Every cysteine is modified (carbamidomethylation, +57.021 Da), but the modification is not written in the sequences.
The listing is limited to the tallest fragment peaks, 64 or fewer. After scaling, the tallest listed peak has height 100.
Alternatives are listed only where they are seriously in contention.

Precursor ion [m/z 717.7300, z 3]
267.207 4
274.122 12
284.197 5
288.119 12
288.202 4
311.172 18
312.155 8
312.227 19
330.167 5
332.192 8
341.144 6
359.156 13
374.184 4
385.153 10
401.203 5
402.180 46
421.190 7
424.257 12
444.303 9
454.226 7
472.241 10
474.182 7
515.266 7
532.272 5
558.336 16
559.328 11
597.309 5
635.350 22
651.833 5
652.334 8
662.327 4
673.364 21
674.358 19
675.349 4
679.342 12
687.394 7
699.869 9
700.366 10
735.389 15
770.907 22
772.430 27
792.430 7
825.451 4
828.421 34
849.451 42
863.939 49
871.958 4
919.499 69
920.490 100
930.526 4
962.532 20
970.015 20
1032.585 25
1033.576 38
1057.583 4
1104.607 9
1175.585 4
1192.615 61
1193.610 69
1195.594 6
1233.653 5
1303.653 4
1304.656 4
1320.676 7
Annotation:
| m/z | ion |
|---|---|
| 687.394 | y6 |
| 635.350 | y12++ |
| 699.869 | y13++ +E |
| 735.389 | y14++ +A |
| 770.907 | y15++ +A |
| 828.421 | y16++ +D |
| 863.939 | y17++ +A |
| 920.490 | y18++ +L |
| 970.015 | y19++ +V |
| 312.227 | b3 +VLV |
| 284.197 | internal VLA |
| 700.366 | y13++ M+1 |
Leading candidate: VLVLADAAEPVTGIDVEGARR, probability 90%
Elemental formula: C93H159N27O31
Calculated monoisotopic mass: 2150.1695 Da
Matched intensity: 30%
Bond coverage: 9 of 20
Source protein: ATP synthase epsilon chain (atpC, Q1CX38)
Protein positions: 75-95
Species: Myxococcus xanthus
Residues the ladder does not order: V1-L2, P10-D15, V16-R21
Probably co-isolated: ISEAALGLFAEGQK (2+, m/z 717.38): b3 330.167, y3 332.192, b4 401.203, b5 472.241, y5 532.272, y6 679.342, y7 792.430, y8 849.451, y9 962.532, y11 1104.607, y12 1233.653, y13 1320.676

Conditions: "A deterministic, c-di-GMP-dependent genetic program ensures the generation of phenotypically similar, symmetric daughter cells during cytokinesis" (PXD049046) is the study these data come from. Sample: Myxococcus xanthus. Protein digestion was performed with trypsin. The instrument was Orbitrap Exploris 480, and the fragmentation method was HCD.